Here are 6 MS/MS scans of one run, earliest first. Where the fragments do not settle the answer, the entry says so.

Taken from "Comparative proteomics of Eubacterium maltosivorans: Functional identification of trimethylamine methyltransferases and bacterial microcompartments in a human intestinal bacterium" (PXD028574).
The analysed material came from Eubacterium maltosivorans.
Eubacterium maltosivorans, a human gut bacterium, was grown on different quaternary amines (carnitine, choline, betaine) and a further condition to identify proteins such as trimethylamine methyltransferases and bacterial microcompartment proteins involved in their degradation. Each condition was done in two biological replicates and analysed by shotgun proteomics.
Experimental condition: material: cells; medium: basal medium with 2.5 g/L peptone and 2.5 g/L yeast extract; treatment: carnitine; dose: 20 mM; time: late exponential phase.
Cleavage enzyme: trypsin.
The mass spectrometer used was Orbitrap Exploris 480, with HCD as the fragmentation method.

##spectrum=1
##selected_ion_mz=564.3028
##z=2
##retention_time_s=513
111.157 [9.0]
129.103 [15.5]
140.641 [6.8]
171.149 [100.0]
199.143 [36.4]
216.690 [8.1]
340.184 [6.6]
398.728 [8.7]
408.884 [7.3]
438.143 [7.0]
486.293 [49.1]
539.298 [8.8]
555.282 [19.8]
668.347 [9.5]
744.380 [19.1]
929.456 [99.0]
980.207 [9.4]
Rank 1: VVGQEEPIEK [fairly high]
Calculated mass: 1126.5870 Da
Error: +3.6 ppm
Observed mass: 1126.591 Da
Peak labels: 486.293 = y4; 744.380 = y6; 929.456 = y8; 199.143 = b2; 129.103 = y1-H2O; 171.149 = a2; 340.184 = int(EPI)

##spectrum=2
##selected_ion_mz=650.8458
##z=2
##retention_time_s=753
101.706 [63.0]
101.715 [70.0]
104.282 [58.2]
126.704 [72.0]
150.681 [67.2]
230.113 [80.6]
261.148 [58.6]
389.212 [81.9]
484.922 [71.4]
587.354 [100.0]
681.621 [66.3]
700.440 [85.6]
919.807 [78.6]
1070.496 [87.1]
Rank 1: GATGENAIVVNAGK [fairly high]
Calculated mass: 1299.6783 Da
Error: -0.9 ppm
Observed mass: 1299.677 Da
Peak labels: 389.212 = y4; 587.354 = y6; 700.440 = y7; 230.113 = b3

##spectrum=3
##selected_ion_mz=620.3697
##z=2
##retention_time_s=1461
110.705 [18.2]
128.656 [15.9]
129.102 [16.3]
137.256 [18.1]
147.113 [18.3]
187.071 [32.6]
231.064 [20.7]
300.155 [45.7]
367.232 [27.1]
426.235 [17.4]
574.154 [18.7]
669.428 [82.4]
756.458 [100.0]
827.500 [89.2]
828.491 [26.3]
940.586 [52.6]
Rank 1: EGIIASPGIAIAK [high]
Calculated mass: 1238.7234 Da
Error: +1.1 ppm
Observed mass: 1238.725 Da
Peak labels: 147.113 = y1; 669.428 = y7; 756.458 = y8; 827.500 = y9; 940.586 = y10; 187.071 = b2; 300.155 = b3; 129.102 = y1-H2O

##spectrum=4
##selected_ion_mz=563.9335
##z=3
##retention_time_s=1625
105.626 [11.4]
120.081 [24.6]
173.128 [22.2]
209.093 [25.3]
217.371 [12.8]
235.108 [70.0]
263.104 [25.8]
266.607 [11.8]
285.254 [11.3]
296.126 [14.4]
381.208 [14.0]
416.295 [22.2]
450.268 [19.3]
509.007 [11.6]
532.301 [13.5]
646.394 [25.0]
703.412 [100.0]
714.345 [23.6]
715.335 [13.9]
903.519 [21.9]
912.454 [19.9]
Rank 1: DFADCLIEDHDIRK [low]
Observed mass: 1688.779 Da
Peak labels: 416.295 = y3; 912.454 = y7; 714.345 = y12^2; 263.104 = b2; 235.108 = a2; 120.081 = imm. F

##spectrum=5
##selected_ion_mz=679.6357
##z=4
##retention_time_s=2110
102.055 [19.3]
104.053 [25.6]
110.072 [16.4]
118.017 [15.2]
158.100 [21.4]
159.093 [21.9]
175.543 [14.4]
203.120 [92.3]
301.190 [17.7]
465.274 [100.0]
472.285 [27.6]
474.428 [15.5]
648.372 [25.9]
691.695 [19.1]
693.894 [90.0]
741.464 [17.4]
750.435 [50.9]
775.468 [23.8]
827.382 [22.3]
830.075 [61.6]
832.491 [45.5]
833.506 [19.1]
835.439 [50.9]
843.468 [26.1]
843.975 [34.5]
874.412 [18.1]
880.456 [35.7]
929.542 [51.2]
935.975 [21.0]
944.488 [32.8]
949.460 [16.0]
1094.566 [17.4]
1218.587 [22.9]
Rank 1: LGIHQVPIRLSGDLEGTPGFTIIGPK [fairly high]
Calculated mass: 2714.5119 Da
Error: +0.6 ppm
Observed mass: 2714.514 Da
Peak labels: 301.190 = y3; 775.468 = y7; 832.491 = y8; 929.542 = y9; 465.274 = y9^2; 693.894 = b13^2; 750.435 = b14^2; 843.468 = b16^2; 102.055 = imm. E; 110.072 = imm. H; 843.975 = b16^2 13C

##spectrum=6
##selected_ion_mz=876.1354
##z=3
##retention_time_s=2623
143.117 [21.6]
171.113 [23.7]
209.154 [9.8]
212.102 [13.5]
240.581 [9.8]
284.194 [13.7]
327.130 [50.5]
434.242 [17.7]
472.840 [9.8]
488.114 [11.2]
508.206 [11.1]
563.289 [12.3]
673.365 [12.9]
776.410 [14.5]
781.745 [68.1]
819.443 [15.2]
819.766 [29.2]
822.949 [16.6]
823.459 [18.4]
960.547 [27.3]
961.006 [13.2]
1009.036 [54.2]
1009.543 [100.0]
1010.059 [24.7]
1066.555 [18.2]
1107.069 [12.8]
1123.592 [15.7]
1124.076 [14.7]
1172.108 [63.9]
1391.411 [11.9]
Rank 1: GILPNDPFQSIDVNGVGKLVEMGVK [fairly high]
Calculated mass: 2625.3836 Da
Error: +0.3 ppm
Observed mass: 2625.384 Da
Peak labels: 434.242 = y4; 563.289 = y5; 960.547 = y9; 822.949 = y16^2; 1009.036 = y19^2; 1066.555 = y20^2; 1123.592 = y21^2; 1172.108 = y22^2; 171.113 = b2; 284.194 = b3; 143.117 = a2; 327.130 = int(PND); 1009.543 = y19^2 13C